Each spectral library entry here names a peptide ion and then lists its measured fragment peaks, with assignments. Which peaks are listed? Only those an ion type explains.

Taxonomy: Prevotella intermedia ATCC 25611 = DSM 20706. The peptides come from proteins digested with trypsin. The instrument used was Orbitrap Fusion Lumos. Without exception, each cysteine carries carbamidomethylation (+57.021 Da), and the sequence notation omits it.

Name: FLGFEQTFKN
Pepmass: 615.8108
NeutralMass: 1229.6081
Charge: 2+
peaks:
86.0960 = 16.17% imm L/I, 120.0804 = 91.36% imm F,
133.0604 = 6.14% y1, 171.1127 = 3.20% internal LG,
177.1020 = 4.12% internal GF-CO, 205.0968 = 3.84% internal GF,
212.1020 = 2.67% internal QT-H2O, 230.1128 = 3.53% internal QT,
233.1647 = 100.00% a2, 240.0976 = 2.91% internal EQ-H2O,
258.1079 = 5.63% internal EQ, 261.1581 = 33.62% b2,
276.1704 = 11.07% internal FK, 277.1181 = 3.37% internal FE,
318.1812 = 11.46% b3, 334.1398 = 3.78% internal GFE,
377.2195 = 2.36% internal TFK, 408.2249 = 8.14% y3,
462.1960 = 2.59% internal GFEQ, 509.2723 = 7.75% y4,
619.3181 = 2.41% y5-H2O, 620.3035 = 3.69% y5-NH3,
637.3312 = 5.25% y5, 766.3727 = 12.07% y6,
805.3898 = 2.89% b7-H2O, 913.4417 = 9.08% y7,
952.4537 = 3.85% b8-H2O, 953.4380 = 9.56% b8-NH3,
970.4634 = 49.24% b8, 1083.5492 = 5.50% y9
Reliability: 0.99